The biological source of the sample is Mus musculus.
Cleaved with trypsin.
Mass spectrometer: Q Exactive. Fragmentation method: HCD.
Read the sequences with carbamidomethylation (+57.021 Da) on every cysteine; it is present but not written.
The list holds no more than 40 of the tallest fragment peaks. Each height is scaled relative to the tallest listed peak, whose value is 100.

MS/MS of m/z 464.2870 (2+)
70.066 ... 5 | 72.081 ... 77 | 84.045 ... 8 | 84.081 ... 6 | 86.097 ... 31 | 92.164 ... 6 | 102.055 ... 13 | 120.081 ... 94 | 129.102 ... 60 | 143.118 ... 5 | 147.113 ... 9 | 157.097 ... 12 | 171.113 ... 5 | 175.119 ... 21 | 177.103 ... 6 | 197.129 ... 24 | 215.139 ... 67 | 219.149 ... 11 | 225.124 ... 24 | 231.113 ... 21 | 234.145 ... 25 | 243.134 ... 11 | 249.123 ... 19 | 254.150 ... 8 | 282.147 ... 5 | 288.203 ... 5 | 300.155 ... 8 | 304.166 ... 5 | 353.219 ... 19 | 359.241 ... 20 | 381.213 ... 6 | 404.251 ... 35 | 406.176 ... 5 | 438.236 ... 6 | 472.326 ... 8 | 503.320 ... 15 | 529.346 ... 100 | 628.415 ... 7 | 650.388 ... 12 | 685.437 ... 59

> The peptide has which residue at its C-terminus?
R, that is, arginine.

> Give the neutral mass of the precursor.
926.559 Da, calculated as (m/z − 1.00728) × 2.

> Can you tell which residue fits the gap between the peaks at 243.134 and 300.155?
The step is 57.021; glycine (G) has residue mass 57.021 and matches it.

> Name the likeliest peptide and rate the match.
ELGVGLALR, probability 0.99

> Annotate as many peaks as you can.
72.081 = imm(V), 84.045 = imm(E-18), 86.097 = imm(L/I), 102.055 = a1, 129.102 = int(GV-28), 143.118 = int(LG-28), 157.097 = int(GV), 171.113 = int(LG), 175.119 = y1, 215.139 = a2, 225.124 = b2-18, 243.134 = b2, 282.147 = b3-18, 288.203 = y2, 300.155 = b3, 359.241 = y3, 381.213 = b4-18, 438.236 = b5-18, 472.326 = y4, 529.346 = y5, 628.415 = y6, 685.437 = y7

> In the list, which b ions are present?
b2 and b3.

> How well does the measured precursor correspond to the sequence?
Theory gives m/z 464.2847; the error is then +4.9 ppm.